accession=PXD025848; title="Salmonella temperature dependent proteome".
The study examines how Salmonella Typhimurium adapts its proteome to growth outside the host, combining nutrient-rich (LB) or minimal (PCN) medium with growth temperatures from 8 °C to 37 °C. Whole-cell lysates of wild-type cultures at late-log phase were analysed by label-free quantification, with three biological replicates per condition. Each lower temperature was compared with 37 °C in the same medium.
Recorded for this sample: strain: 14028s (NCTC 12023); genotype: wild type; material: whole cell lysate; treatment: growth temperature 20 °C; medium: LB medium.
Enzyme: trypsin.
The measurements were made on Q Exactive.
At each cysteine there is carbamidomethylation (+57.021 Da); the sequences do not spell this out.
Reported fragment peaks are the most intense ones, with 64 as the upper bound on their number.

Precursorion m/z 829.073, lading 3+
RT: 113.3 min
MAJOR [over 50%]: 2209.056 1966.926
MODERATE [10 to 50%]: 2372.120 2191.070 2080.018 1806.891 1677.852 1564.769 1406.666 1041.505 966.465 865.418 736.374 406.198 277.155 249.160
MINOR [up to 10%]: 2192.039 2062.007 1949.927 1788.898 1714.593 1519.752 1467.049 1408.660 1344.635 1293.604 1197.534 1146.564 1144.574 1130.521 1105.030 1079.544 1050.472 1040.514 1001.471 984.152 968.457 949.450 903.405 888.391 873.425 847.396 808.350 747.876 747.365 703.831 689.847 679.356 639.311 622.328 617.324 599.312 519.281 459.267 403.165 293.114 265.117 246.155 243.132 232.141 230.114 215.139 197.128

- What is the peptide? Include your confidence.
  {"LYELCEIAREELTEGGYNIGR": 0.99}

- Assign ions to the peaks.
  232.141 → y2+
459.267 → y4+
622.328 → y5+
679.356 → y6+
736.374 → y7+
865.418 → y8+
966.465 → y9+
1079.544 → y10+
747.365 → y13++
1564.769 → y14+
1677.852 → y15+
1966.926 → y17+
2080.018 → y18+
1040.514 → y18++
2209.056 → y19+
1105.030 → y19++
2372.120 → y20+
277.155 → b2+
406.198 → b3+
519.281 → b4+
808.350 → b6+
639.311 → b10++
1406.666 → b11+
703.831 → b11++
1519.752 → b12+
847.396 → y8-H2O+
949.450 → y9-NH3+
1788.898 → y16-H2O+
1949.927 → y17-NH3+
2062.007 → y18-H2O+
2191.070 → y19-H2O+
2192.039 → y19-NH3+
249.160 → a2+
197.128 → int. LT-H2O
215.139 → int. LT
243.132 → int. EL
265.117 → int. YE-CO
293.114 → int. YE
403.165 → int. ELC

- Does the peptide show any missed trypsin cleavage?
  1; cleavage was missed after R9.

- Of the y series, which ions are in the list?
  y2, y4, y5, y6, y7, y8, y9, y10, y13, y14, y15, y17, y18, y19 and y20.

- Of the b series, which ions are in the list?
  b2, b3, b4, b6, b10, b11 and b12.